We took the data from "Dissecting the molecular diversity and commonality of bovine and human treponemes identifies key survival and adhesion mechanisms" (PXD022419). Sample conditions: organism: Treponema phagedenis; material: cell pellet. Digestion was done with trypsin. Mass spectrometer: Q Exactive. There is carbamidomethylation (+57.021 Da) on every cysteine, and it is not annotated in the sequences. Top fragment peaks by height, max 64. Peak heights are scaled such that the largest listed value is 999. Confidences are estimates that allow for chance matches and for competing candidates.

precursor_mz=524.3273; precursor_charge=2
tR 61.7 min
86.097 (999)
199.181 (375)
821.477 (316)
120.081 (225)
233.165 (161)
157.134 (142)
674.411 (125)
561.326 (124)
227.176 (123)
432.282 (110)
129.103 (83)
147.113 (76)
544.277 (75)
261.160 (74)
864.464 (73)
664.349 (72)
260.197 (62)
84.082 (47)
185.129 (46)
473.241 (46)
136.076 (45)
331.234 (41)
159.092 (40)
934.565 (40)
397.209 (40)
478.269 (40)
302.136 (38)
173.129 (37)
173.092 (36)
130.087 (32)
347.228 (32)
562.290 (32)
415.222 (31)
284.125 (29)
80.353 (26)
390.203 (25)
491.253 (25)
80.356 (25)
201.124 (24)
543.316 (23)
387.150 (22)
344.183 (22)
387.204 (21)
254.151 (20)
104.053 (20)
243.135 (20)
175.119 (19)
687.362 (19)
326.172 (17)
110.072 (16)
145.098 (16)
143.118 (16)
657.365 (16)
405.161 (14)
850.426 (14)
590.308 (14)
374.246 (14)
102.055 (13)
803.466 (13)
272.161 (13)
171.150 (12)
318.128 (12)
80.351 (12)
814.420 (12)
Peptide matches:
1. LLFIETALK - 99%
PTMs: none | Molecular formula: C51H86N10O13 | Calculated monoisotopic mass: 1046.6376 Da | Error: +2.3 ppm | Matched intensity: 76% | Bonds covered: 8 of 8 | Source protein: Lytic transglycosylase domain-containing protein (FUT82_10920, A0A0B7GQE9)
Marked peaks: immonium K-NH3 84.082, immonium L/I 86.097, immonium E 102.055, immonium F 120.081, y1-H2O 129.103, y1-NH3 130.087, internal TA-CO 145.098, y1 147.113, internal TA 173.092, a2 199.181, b2 227.176, internal LF-CO 233.165, internal IE 243.135, y2 260.197, internal LF 261.160, y5-H2O^2 272.161, internal ETA-H2O 284.125, internal ETA 302.136, internal IET-H2O 326.172, y3 331.234, internal IET 344.183, b3 374.246, internal FIE 390.203, internal IETA 415.222, y4 432.282, internal FIET 491.253, y5-H2O 543.316, y5 561.326, y6 674.411, y7-H2O 803.466, y7 821.477, y8 934.565
Looks chimeric with: ALSIWMSIK/2 at m/z 524.80, with b2 185.129, y3 347.228, y4 478.269, y5 664.349, y7 864.464